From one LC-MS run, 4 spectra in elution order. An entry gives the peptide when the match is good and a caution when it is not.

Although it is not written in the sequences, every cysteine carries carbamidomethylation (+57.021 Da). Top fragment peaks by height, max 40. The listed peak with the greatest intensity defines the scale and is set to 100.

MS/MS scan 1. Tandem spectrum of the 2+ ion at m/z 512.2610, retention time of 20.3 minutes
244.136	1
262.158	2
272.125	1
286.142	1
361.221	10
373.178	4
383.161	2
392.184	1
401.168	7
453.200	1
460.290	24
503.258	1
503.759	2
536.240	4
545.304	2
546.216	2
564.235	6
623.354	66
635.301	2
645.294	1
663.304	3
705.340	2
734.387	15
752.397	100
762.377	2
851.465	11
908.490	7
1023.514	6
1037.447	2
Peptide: unassigned
Neutral mass: 1022.507 Da

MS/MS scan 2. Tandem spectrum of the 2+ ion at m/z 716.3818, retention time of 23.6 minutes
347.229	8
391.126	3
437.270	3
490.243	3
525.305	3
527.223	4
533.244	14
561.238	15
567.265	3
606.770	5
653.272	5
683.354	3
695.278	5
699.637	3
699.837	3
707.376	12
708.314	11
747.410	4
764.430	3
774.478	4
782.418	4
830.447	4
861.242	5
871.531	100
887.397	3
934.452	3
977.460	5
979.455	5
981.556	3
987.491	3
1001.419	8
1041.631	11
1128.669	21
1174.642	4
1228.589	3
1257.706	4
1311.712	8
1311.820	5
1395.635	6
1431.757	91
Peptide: unknown
Neutral mass: 1430.749 Da

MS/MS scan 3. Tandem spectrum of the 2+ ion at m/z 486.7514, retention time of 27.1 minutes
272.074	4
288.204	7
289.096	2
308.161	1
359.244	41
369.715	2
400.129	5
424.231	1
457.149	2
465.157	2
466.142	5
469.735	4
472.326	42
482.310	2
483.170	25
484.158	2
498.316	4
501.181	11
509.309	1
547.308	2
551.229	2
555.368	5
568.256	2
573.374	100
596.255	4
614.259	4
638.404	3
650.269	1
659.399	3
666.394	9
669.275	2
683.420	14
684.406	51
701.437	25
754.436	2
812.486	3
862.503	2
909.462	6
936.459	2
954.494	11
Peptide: EPCNLALR
Chance of being right: 0.35
Other contenders: another sequence or form (confidence 0.65)
Neutral mass: 971.488 Da
Annotated peaks:
272.074	4	none
288.204	7	y2
289.096	2	none
308.161	1	none
359.244	41	y3
369.715	2	none
400.129	5	none
424.231	1	none
457.149	2	none
465.157	2	none
466.142	5	none
469.735	4	none
472.326	42	y4
482.310	2	none
483.170	25	b4-H2O
484.158	2	b4-NH3
498.316	4	none
501.181	11	b4
509.309	1	none
547.308	2	none
551.229	2	none
555.368	5	none
568.256	2	none
573.374	100	none
596.255	4	b5-H2O
614.259	4	b5
638.404	3	none
650.269	1	none
659.399	3	none
666.394	9	none
669.275	2	none
683.420	14	none
684.406	51	none
701.437	25	none
754.436	2	none
812.486	3	none
862.503	2	none
909.462	6	none
936.459	2	none
954.494	11	none

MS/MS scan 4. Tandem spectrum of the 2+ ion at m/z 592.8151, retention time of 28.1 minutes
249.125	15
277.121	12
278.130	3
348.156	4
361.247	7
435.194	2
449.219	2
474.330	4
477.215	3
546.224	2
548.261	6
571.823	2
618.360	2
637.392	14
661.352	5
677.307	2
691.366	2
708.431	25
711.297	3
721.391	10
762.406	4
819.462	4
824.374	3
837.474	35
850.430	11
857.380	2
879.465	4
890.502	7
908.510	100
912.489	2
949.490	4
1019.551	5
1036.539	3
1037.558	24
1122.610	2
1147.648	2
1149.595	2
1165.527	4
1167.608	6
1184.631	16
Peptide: no reliable match
Neutral mass: 1183.616 Da

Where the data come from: The protease here was trypsin. Instrument for these spectra: timsTOF Pro.